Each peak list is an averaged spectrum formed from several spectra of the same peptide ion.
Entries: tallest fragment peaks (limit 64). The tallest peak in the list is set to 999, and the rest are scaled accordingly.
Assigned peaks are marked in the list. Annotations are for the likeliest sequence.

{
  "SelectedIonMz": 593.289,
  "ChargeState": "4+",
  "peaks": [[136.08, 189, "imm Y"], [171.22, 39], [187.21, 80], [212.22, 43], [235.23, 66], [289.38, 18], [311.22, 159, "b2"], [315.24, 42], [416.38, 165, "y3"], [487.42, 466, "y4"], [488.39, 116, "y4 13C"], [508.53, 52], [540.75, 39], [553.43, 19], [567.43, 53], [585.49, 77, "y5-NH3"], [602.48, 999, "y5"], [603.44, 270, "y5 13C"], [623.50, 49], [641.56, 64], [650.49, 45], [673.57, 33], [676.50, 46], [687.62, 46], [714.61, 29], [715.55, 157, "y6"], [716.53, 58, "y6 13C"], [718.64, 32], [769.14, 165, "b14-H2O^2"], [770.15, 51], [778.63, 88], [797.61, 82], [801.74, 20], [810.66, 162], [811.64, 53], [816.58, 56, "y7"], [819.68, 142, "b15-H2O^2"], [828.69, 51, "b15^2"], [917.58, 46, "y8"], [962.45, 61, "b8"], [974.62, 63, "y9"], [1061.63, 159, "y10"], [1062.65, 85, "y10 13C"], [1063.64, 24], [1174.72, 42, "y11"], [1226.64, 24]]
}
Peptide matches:
  YM[+15.9949]PNHAMTPHISGTTIDAQLR (likely, 80%)
  YMPNHAM[+15.9949]TPHISGTTIDAQLR (long shot, 15%)

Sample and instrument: The analysed material came from Zea mays. Fragmentation method: HCD. Expect fragment mass errors of up to 0.5 m/z.